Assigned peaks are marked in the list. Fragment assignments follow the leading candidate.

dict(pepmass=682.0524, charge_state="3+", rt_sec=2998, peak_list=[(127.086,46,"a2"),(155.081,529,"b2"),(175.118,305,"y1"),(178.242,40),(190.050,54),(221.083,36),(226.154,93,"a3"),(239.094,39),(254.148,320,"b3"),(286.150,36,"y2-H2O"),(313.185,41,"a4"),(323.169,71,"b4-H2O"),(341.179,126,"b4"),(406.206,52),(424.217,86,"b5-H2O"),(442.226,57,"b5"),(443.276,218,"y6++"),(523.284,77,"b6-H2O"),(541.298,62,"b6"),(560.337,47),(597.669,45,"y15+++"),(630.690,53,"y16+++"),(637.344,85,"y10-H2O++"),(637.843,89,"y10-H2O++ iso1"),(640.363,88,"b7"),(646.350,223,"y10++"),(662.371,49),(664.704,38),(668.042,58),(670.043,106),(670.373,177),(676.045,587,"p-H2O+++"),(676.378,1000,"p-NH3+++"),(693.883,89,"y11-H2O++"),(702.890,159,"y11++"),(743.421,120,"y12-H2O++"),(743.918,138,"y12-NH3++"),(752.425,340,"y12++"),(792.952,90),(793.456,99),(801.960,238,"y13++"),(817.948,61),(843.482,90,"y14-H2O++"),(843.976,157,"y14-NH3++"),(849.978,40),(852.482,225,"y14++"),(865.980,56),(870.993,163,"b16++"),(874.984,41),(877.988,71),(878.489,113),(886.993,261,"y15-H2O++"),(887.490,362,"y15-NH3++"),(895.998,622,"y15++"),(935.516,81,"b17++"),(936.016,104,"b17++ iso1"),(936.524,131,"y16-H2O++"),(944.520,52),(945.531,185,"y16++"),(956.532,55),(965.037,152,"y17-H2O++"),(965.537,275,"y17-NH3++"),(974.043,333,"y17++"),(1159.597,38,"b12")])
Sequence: PGVSTVVLGAYDLRRRER - secure
Mods: none; Mass error: +0.8 ppm; Backbone bonds with an ion: 11 of 17; Protein: Azurocidin (AZU1, P20160); Species: Homo sapiens; Neutral mass: 2043.135 Da; Residues the ladder does not order: G9-D12, L13-R16

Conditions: Source organism: Homo sapiens. Recorded for this sample: material: tumor tissue; clinical group: clear cell renal cell carcinoma; extract: HLA class II peptides (Tü39 and L243 immunoprecipitation). Peptides analyzed as is, no protease digest. Fragmentation: HCD; instrument: LTQ Orbitrap.